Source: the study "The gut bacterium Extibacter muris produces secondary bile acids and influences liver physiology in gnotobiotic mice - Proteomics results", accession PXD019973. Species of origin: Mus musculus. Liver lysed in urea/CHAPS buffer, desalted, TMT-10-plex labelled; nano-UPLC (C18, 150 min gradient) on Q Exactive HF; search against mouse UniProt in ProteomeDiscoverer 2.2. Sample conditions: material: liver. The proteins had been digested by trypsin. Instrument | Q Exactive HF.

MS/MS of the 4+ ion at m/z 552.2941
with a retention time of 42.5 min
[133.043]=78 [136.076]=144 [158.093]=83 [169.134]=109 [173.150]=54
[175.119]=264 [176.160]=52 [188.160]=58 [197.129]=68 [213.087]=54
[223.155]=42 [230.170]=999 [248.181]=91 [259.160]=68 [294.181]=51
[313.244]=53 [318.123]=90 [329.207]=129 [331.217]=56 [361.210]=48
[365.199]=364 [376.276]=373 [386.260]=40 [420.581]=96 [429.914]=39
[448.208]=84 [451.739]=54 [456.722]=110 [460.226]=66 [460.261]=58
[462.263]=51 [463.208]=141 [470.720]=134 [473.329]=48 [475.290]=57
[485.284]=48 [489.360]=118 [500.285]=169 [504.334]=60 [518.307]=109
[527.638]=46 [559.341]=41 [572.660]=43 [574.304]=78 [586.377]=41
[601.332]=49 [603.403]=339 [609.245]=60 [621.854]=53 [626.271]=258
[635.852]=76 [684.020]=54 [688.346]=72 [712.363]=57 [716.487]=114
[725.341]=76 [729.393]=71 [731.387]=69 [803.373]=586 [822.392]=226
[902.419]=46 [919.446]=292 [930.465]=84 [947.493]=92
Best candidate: [TMT6plex]-MRPDNSK[TMT6plex]PPVYGAC[Carbamidomethyl]R, probability 99%
Mods: a TMT 6/10/11-plex tag on the N-terminus, a TMT 6/10/11-plex tag on K7 and carbamidomethylation on C14; Precursor error: -3.6 ppm; Explained intensity: 52%; Source protein: Fumarylacetoacetase (Fah, P35505); Taxon: Mus musculus; Termini: one end was not made by the enzyme; Residues whose order the peaks leave open: P3-D4, N5-S6, G12-C14
Interpreted peaks:
| m/z | ion |
|---|---|
| 133.043 | imm(C(cam)) |
| 136.076 | imm(Y) |
| 158.093 | y1-NH3 |
| 175.119 | y1 |
| 230.170 | whole tag |
| 259.160 | b2^2 |
| 294.181 | int. PPV |
| 318.123 | y2-NH3 |
| 361.210 | b1 |
| 365.199 | b4^2 |
| 429.914 | b7^3 |
| 460.226 | y8^2 |
| 462.263 | b8^3 |
| 463.208 | y4 |
| 500.285 | b2-NH3 |
| 527.638 | b10^3 |
| 559.341 | int. NSK[TMT6plex] |
| 609.245 | y5-NH3 |
| 626.271 | y5 |
| 635.852 | b7-NH3^2 |
| 712.363 | b4-NH3 |
| 725.341 | y6 |
| 729.393 | b4 |
| 822.392 | y7 |
| 902.419 | y8-NH3 |
| 919.446 | y8 |
| 930.465 | b6 |